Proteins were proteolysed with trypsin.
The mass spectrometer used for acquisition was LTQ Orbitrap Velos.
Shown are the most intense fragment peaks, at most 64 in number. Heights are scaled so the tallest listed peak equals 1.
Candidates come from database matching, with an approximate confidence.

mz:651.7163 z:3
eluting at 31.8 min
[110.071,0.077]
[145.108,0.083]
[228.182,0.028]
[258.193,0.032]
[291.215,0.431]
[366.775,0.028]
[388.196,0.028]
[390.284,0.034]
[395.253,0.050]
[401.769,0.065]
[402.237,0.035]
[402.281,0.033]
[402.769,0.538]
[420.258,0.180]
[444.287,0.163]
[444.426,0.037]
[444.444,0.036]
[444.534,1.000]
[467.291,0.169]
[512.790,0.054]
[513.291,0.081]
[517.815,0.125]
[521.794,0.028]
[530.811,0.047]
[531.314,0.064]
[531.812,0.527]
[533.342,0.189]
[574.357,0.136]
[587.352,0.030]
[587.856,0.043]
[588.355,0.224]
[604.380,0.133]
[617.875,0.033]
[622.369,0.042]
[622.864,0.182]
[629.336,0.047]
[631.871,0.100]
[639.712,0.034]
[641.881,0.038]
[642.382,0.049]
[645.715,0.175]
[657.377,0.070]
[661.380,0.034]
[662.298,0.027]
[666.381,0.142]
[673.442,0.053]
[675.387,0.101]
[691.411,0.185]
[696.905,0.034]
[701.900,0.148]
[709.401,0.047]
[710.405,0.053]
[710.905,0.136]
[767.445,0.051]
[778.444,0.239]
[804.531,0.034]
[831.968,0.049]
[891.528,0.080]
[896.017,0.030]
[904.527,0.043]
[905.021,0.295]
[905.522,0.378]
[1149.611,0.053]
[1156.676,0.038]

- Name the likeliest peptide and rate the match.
  (+144.10)-K(+144.10)K(+144.10)DEELSSALEK(+144.10) - 99%

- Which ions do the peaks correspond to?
    145.108 intact tag
  291.215 y1+
  402.769 b3++
  420.258 y2+
  467.291 b4++
  531.812 b5++
  533.342 y3+
  587.352 y4-NH3+
  588.355 b6++
  604.380 y4+
  622.864 b7-H2O++
  631.871 b7++
  645.715 prec-H2O+++
  666.381 b8-H2O++
  675.387 b8++
  691.411 y5+
  701.900 b9-H2O++
  710.905 b9++
  767.445 b10++
  778.444 y6+
  804.531 b3+
  831.968 b11++
  891.528 y7+
  1149.611 y9+

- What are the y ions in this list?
  y1, y2, y3, y4, y5, y6, y7 and y9.

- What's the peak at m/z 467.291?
  The signal at m/z 467.291 is annotated b4++: the first 4 residues (KKDE), charge 2+.

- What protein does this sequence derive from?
  Tumor susceptibility gene 101 protein (TSG101, Q99816), residues 293 to 304.

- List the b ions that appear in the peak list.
  b3, b4, b5, b6, b7, b8, b9, b10 and b11.